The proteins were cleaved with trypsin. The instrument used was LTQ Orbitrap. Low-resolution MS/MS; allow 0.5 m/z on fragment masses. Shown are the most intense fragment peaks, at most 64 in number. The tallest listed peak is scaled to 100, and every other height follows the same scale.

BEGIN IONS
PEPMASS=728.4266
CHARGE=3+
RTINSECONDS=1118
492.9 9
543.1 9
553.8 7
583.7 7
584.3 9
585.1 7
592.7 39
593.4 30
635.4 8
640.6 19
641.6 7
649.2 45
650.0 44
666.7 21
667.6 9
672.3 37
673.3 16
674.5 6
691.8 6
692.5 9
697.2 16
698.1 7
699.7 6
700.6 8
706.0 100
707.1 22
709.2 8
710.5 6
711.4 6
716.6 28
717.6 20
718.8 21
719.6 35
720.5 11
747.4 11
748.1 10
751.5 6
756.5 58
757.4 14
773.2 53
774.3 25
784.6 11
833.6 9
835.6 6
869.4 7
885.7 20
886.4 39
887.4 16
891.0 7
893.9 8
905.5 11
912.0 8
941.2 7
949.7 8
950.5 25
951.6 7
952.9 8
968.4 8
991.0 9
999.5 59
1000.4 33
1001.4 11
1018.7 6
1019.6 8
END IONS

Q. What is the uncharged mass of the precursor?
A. Using (m/z − 1.00728) × 3, the mass is 2182.258 Da.

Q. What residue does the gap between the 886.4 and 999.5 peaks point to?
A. The match is leucine or isoleucine (L/I): gap 113.1, residue mass 113.1.

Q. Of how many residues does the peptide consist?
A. It contains 20 residues.

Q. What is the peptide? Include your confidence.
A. LNNGKKDVDTVLLTPTLLTK, secure, 99%

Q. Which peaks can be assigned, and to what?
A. b9(2+) = 492.9; b10(2+) = 543.1; b11(2+) = 592.7; b12(2+) = 649.2; y6 = 672.3; y6 isotope = 673.3; b13(2+) = 706.0; b14-18(2+) = 747.4; b14(2+) = 756.5; y7 = 773.2; y7 isotope = 774.3; y8 = 886.4; y8 isotope = 887.4; b17(2+) = 912.0; b18(2+) = 968.4; y9 = 999.5; y9 isotope = 1000.4